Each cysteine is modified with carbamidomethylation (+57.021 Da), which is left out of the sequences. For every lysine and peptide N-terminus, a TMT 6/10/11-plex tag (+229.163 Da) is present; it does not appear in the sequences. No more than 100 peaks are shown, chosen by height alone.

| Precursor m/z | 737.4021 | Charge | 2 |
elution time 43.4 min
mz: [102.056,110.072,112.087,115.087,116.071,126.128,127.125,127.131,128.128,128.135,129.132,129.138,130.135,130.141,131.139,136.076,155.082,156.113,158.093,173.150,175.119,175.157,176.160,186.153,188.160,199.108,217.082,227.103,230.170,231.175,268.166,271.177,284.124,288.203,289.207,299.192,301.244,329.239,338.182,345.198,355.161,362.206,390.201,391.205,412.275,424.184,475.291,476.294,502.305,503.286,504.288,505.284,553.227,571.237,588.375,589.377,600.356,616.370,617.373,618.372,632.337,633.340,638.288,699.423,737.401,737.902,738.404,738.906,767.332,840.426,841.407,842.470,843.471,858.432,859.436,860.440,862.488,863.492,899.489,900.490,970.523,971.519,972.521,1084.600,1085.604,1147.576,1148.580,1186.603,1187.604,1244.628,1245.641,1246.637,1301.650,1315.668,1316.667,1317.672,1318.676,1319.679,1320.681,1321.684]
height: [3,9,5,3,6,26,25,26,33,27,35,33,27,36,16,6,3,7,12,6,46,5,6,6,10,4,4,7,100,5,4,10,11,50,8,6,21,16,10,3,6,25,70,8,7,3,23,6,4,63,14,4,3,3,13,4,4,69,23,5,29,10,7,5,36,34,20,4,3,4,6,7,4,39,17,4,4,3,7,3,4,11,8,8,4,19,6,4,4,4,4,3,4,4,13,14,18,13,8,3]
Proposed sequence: CLLPEGASELR
Chance of being right: 0.99
Other possibilities: none found
Modifications: only the fixed ones; Chemical formula: C60[13C]4H109N16[15N]O20S; Error: +2.5 ppm; Bonds covered: 8 of 10; Protein: Aminopeptidase B (Rnpep, Q8VCT3); Protein's organism: Mus musculus; Neutral mass: 1472.790 Da; Residues whose order the peaks leave open: P4-E5, S8-E9
Fragment annotation: 175.119 is y1 | 288.203 is y2 | 632.337 is y6 | 858.432 is y8 | 971.519 is y9 | 1084.600 is y10 | 390.201 is b1 | 503.286 is b2 | 616.370 is b3 | 842.470 is b5 | 899.489 is b6 | 970.523 is b7 | 1186.603 is b9 | 158.093 is y1-NH3 | 271.177 is y2-NH3 | 840.426 is y8-H2O | 841.407 is y8-NH3 | 362.206 is a1 | 475.291 is a2 | 588.375 is a3 | 737.401 is prec^2+ | 199.108 is int(PE-CO) | 217.082 is int(SE) | 227.103 is int(PE) | 284.124 is int(PEG) | 355.161 is int(PEGA) | 571.237 is int(PEGASE) | 102.056 is immonium E | 112.087 is immonium R-NH3 | 230.170 is intact tag | 126.128 is tag reporter | 127.125 is tag reporter | 127.131 is tag reporter | 128.128 is tag reporter | 128.135 is tag reporter | 129.132 is tag reporter | 129.138 is tag reporter | 130.135 is tag reporter | 130.141 is tag reporter | 131.139 is tag reporter | 231.175 is intact tag iso1 | 289.207 is y2 iso1 | 391.205 is b1 iso1 | 476.294 is a2 iso1 | 504.288 is b2 iso1 | 589.377 is a3 iso1 | 617.373 is b3 iso1 | 618.372 is b3 iso2 | 633.340 is y6 iso1 | 737.902 is prec^2+ iso1 | 738.404 is prec^2+ iso2 | 738.906 is prec^2+ iso3 | 843.471 is b5 iso1 | 859.436 is y8 iso1 | 860.440 is y8 iso2 | 900.490 is b6 iso1 | 972.521 is y9 iso1 | 1085.604 is y10 iso1 | 1187.604 is b9 iso1

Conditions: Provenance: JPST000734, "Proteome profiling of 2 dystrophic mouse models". Species of origin: Mus musculus. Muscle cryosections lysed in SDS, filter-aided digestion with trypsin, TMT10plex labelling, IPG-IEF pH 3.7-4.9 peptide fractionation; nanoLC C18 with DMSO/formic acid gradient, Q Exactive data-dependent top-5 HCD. Recorded for this sample: strain: C57BL/6 background; material: tibialis anterior muscle; health: mixed: healthy and Duchenne muscular dystrophy models; multiplexed genotypes: wild type, mdx, mdx52 (3 mice each); fraction: IEF fraction 48. Proteins were cut into peptides with trypsin. The peptide ions were fragmented by HCD; the mass spectrometer was Q Exactive.